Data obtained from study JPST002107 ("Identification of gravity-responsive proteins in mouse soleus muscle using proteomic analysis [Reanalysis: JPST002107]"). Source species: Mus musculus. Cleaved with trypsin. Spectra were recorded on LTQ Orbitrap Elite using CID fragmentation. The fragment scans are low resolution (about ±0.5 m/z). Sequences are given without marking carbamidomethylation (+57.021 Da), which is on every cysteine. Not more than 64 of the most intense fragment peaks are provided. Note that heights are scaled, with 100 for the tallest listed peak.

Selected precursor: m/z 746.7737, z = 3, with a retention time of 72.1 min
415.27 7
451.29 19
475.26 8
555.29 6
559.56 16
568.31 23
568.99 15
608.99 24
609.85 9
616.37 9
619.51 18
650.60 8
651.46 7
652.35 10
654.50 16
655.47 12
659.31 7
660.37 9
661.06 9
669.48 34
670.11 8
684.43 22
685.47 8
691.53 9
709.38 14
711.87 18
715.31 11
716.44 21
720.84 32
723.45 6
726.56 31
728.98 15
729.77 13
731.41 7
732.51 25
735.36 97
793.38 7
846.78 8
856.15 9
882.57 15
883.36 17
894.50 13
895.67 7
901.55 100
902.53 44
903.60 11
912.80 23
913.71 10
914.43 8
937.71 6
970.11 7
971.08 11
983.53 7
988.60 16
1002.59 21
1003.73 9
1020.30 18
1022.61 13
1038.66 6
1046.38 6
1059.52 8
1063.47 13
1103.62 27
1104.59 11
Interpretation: LSVDLRPLKITTPLTDQTVK
ID confidence: almost certain, 99%
Could also be: none in contention
Intensity explained: 46% | Backbone bonds with an ion: 12 of 19 | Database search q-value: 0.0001 | Protein: Myosin-binding protein C, slow-type (Mybpc1, A0A571BEN1) | Precursor neutral mass: 2237.299 Da | Stretches of unproven order: S2-V3, P7-L8, P13-L14, T15-D16, Q17-K20
Assigned peaks: 901.55 = y(8)+, 902.53 = y(8)+ M+1, 669.48 = b(12)++, 1103.62 = y(10)+, 608.99 = y(11)++ or y(16)+++, 912.80 = y(16)++, 568.31 = b(10)++, 684.43 = b(6)+, 1002.59 = y(9)+, 451.29 = y(8)++, 559.56 = b(10)-H2O++, 882.57 = b(16)++, 894.50 = b(8)+, 1022.61 = b(9)+, 1063.47 = y(19)++, 1104.59 = y(10)+ M+1, 1003.73 = y(9)+ M+1, 691.53 = y(6)+, 856.15 = y(15)++, 475.26 = y(4)+, 685.47 = b(6)+ M+1, 415.27 = b(4)+, 970.11 = y(17)++, 895.67 = b(8)+ M+1, 937.71 = b(17)-H2O++